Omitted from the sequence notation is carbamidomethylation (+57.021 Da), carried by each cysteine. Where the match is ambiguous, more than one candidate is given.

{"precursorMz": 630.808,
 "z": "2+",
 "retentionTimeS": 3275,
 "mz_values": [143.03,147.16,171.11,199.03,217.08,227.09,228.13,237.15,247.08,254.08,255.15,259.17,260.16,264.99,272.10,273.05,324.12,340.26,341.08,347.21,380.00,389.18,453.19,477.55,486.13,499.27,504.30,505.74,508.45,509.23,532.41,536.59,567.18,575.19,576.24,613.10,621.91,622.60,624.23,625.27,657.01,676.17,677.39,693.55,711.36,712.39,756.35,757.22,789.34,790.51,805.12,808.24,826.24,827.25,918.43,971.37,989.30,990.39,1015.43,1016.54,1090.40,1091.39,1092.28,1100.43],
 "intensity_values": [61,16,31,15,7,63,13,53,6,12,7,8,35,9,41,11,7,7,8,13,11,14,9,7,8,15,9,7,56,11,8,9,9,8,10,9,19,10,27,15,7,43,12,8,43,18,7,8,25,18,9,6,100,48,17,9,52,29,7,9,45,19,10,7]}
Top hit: GLTYDSGGYSIK
Match confidence: secure
PTMs: none
Molecular formula: C56H85N13O20
Monoisotopic mass: 1259.6034 Da
Explained intensity: 56%
Cleavages seen: 9 of 11
Fragment annotation: 143.03 [a2] | 147.16 [y1] | 171.11 [b2] | 254.08 [b3-H2O] | 260.16 [y2] | 272.10 [b3] | 347.21 [y3] | 486.13 [y9-H2O^2] | 567.18 [y5] | 621.91 [p-H2O^2] | 624.23 [y6] | 625.27 [y6 iso1] | 676.17 [b7-H2O] | 711.36 [y7] | 712.39 [y7 iso1] | 808.24 [y8-H2O] | 826.24 [y8] | 827.25 [y8 iso1] | 971.37 [y9-H2O] | 989.30 [y9] | 990.39 [y9 iso1] | 1090.40 [y10] | 1091.39 [y10 iso1]

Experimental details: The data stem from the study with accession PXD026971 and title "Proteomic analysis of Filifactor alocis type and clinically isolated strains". Sample origin: Filifactor alocis. Sample conditions: material: cells; medium: fastidious anaerobe agar; time: 3 days; extract: tryptic digest (PreOmics iST). Protease: trypsin. The measurements used Orbitrap Fusion as the mass spectrometer and HCD for fragmentation. The fragment scans are low resolution (about ±0.5 m/z).